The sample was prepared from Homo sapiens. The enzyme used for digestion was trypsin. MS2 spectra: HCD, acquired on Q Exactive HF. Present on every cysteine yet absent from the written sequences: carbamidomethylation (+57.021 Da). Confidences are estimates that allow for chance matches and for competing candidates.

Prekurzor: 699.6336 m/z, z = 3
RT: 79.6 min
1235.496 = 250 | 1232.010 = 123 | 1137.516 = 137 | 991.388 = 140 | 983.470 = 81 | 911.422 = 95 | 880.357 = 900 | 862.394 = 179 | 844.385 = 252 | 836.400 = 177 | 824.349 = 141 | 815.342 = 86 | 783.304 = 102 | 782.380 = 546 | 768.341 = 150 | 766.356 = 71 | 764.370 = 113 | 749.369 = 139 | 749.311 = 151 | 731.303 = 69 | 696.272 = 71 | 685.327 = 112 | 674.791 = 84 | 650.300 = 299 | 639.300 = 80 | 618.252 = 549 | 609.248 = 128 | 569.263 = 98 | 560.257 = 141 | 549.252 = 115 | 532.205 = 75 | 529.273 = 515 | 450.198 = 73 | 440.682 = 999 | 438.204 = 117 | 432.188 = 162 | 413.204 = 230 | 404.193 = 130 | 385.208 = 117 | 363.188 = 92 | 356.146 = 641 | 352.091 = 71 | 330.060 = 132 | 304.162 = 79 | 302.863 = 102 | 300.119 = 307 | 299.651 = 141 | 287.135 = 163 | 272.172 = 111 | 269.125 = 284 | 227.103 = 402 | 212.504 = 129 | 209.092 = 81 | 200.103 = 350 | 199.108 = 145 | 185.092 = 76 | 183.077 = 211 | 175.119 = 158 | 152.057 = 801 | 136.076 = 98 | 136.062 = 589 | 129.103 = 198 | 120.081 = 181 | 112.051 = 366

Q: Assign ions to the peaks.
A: 175.12 (y_1), 304.16 (y_2), 529.27 (y_4), 696.27 (y_5), 783.30 (y_6), 880.36 (y_7), 440.68 (y_7^2), 1235.50 (y_10), 618.25 (y_10^2), 674.79 (y_11^2), 824.35 (y_14^2), 200.10 (b_2), 287.14 (b_3), 450.20 (b_4), 749.31 (b_7), 862.39 (b_8), 299.65 (y_5-H3PO4^2), 685.33 (y_6-H3PO4), 782.38 (y_7-H3PO4), 911.42 (y_8-H3PO4), 991.39 (y_8-H2O), 1137.52 (y_10-H3PO4), 569.26 (y_10-H3PO4^2), 609.25 (y_10-H2O^2), 815.34 (y_14-H2O^2), 183.08 (b_2-NH3), 269.13 (b_3-H2O), 432.19 (b_4-H2O), 731.30 (b_7-H2O), 844.39 (b_8-H2O), 185.09 (internal PS), 199.11 (internal PE-CO), 209.09 (internal PE-H2O), 227.10 (internal PE), 300.12 (internal PSD), 352.09 (internal PSS[Phospho]), 356.15 (internal PEE), 413.20 (internal PSDL), 639.30 (internal PSDLPE), 136.08 (imm Y)

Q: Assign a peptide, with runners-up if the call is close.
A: AQSYPSDLPEEPSS[Phospho]PQER, probability 98%

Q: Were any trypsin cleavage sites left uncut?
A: None were missed.